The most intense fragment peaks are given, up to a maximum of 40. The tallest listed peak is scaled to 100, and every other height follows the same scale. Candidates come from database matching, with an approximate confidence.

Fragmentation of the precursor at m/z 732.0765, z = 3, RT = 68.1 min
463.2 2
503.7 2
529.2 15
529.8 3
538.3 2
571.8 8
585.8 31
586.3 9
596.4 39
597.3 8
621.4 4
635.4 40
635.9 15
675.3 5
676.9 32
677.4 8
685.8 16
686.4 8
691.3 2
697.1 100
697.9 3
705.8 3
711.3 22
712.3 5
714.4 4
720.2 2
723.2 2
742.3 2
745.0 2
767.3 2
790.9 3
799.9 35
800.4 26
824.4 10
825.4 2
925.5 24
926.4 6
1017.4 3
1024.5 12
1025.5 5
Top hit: [TMTpro]-IHDTATGGLVTLDPGPVAR
Probability correct: 90%
Other possibilities: nothing close
PTMs: a TMTpro tag on the N-terminus; Elemental formula: C90[13C]7H161N25[15N]2O30; Monoisotopic mass: 2193.2078 Da; Share of listed intensity explained: 54%; Bond coverage: 7 of 18; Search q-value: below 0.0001; Observed mass: 2193.208 Da; Residues whose order the peaks leave open: I1-A5, T6-G8, P14-R19
Annotated peaks: 463.2 -> y_9(2+) | 503.7 -> y_10-18(2+) | 529.2 -> b_8(2+) | 585.8 -> b_9(2+) | 596.4 -> y_6 | 597.3 -> y_6 M+1 | 635.4 -> b_10(2+) | 676.9 -> y_14(2+) | 685.8 -> b_11(2+) | 711.3 -> y_7 | 712.3 -> y_7 M+1 | 742.3 -> b_12(2+) | 790.9 -> b_13-18(2+) | 799.9 -> b_13(2+) | 824.4 -> y_8 | 825.4 -> y_8 M+1 | 1024.5 -> y_10 | 1025.5 -> y_10 M+1

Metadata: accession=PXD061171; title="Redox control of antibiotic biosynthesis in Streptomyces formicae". The sample was sourced from Streptomyces formicae. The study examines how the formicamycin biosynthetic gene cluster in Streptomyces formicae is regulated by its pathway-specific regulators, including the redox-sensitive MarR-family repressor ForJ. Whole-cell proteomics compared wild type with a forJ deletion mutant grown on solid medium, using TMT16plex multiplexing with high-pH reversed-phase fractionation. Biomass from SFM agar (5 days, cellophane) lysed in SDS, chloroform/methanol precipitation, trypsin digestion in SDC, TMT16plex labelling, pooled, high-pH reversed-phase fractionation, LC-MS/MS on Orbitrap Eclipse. The sample: material: whole-cell biomass; medium: SFM agar; time: 5 days growth. The digestion used trypsin. The fragmentation method was CID, and the measurements were made on Orbitrap Eclipse. The fragment scans are low resolution (about ±0.5 m/z).